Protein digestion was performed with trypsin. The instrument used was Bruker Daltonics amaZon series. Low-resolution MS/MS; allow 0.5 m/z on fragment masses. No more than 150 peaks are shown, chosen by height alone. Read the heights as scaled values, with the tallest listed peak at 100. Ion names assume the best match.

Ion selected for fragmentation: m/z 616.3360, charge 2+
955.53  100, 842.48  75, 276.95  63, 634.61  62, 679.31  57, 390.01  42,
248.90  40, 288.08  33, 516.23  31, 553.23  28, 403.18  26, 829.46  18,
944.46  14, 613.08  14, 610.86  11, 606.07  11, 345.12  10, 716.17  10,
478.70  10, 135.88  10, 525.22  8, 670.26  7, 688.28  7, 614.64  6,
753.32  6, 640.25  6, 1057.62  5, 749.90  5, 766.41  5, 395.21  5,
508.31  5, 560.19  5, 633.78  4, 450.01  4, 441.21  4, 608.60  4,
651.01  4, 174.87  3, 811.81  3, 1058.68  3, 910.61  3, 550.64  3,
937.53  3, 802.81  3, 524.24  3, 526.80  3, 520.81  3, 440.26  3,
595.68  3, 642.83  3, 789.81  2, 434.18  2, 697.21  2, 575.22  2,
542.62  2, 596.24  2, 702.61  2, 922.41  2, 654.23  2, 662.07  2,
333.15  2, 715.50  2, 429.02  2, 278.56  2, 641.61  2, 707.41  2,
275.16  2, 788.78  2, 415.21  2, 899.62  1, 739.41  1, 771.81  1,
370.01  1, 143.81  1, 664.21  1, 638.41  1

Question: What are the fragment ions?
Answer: 955.53 y7, 842.48 y6, 276.95 b2, 679.31 y5, 390.01 b3, 248.90 a2, 288.08 y2, 516.23 y4, 553.23 b4, 403.18 y3, 829.46 b6, 944.46 b7, 716.17 b5, 478.70 y7++, 135.88 imm Y, 525.22 a4, 688.28 a5, 1057.62 b8, 174.87 y1, 1058.68 b8 isotope, 937.53 y7-H2O

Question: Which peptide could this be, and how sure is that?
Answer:
1) IYIYYIDLR, probability 0.99